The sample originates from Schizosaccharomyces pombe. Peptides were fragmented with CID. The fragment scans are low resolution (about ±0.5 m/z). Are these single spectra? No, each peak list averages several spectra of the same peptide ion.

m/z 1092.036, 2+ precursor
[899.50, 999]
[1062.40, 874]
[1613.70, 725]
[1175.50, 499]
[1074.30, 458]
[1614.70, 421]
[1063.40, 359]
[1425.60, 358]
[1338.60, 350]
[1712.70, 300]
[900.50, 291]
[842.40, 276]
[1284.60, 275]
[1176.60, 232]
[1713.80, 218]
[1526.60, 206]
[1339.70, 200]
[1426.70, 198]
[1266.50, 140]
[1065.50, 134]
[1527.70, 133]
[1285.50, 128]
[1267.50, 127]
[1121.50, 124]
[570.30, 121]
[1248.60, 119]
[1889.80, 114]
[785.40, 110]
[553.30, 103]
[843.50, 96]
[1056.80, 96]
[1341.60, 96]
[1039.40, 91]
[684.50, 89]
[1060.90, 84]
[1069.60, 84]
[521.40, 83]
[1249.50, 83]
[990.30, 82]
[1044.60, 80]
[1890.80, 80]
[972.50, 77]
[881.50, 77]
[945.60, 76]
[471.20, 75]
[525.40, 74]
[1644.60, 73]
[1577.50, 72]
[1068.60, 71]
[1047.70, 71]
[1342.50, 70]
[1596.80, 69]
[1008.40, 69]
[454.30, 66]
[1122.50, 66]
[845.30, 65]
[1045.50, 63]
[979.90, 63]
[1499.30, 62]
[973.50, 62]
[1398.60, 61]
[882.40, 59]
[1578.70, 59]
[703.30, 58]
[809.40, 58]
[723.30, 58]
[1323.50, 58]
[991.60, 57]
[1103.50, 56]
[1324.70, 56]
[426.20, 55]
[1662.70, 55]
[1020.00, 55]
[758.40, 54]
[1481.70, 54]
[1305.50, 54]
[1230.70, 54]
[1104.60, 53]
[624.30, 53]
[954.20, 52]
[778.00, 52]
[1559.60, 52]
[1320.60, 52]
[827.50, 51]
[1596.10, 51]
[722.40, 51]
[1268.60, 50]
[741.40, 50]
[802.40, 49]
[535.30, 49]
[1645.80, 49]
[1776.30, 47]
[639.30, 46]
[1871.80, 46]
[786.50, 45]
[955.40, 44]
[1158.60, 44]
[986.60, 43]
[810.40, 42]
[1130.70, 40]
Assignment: AGDNIVSTSYLYGGTYNLFK, 99%
PTMs: none
Elemental formula: C100H147N23O32
Backbone bonds with an ion: 12 of 19
Source protein: Homocysteine synthase (met17, O13326)
Protein positions: 101-120
Species: Schizosaccharomyces pombe
Residues the ladder does not order: A1-I5, T15-Y16, N17-L18, F19-K20
Ions assigned: b5 (471.20), y4 (521.40), b6-NH3 (553.30), b6 (570.30), b7-H2O (639.30), b8-NH3 (741.40), b8 (758.40), y6 (785.40), y6 isotope (786.50), y7 (842.40), y7 isotope (843.50), b9 (845.30), y8 (899.50), y8 isotope (900.50), b10-H2O (990.30), b10 (1008.40), y9 (1062.40), y9 isotope (1063.40), b11-H2O (1103.50), b11 (1121.50), b11 isotope (1122.50), y10-NH3 (1158.60), y10 (1175.50), y10 isotope (1176.60), b12-H2O (1266.50), b12 (1284.60), b12 isotope (1285.50), y11-H2O (1320.60), b13-H2O (1323.50), b13-H2O isotope (1324.70), y11 (1338.60), y11 isotope (1339.70), b13 (1341.60), b13 isotope (1342.50), b14 (1398.60), y12 (1425.60), y12 isotope (1426.70), b15-H2O (1481.70), y13 (1526.60), y13 isotope (1527.70), y14 (1613.70), y14 isotope (1614.70), b16-H2O (1644.60), b16 (1662.70), y15 (1712.70), y15 isotope (1713.80), b18-H2O (1871.80), b18 (1889.80), b18 isotope (1890.80)